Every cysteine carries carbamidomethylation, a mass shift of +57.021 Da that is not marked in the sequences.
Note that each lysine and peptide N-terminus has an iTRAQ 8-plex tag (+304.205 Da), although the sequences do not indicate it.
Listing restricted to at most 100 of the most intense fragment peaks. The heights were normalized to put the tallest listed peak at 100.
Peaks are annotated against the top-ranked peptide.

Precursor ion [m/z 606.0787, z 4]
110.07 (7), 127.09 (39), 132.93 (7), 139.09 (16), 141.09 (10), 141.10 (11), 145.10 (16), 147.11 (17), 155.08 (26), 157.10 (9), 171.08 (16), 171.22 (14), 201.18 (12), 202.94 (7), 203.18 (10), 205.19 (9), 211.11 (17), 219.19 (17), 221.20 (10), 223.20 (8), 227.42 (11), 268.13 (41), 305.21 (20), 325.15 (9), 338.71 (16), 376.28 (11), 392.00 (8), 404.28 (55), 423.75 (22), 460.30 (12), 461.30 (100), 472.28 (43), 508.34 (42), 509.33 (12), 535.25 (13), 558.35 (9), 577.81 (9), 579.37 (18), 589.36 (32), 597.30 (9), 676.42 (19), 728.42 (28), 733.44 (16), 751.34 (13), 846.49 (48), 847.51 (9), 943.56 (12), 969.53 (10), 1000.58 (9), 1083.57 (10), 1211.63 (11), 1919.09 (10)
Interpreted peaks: 508.34: y2 | 579.37: y3 | 676.42: y4 | 338.71: y4^2 | 733.44: y5 | 846.49: y6 | 423.75: y6^2 | 943.56: y7 | 472.28: y7^2 | 1000.58: y8 | 404.28: b1 | 461.30: b2 | 558.35: b3 | 728.42: b5 | 969.53: b8 | 1083.57: b9 | 1211.63: b11 | 376.28: a1 | 127.09: int. GP-28 | 155.08: int. GP | 171.08: int. P[+15.9949]G | 211.11: int. PP[+15.9949] | 268.13: int. GPP[+15.9949] | 535.25: int. PP[+15.9949]GPP[+15.9949]G | 305.21: tag ion
First choice: VGPP[+15.9949]GPSGNAGPP[+15.9949]GPP[+15.9949]GPAGK (prob. 70%)
Measured neutral mass: 2420.286 Da

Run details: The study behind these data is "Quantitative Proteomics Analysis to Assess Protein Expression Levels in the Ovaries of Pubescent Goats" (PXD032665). Sample source (organism): Capra hircus. Sample details: strain: Anhui white goat; material: ovary; itraq mix: prepubertal and pubertal ovaries. The proteins were cleaved with trypsin. Tandem mass spectra were obtained on Q Exactive HF.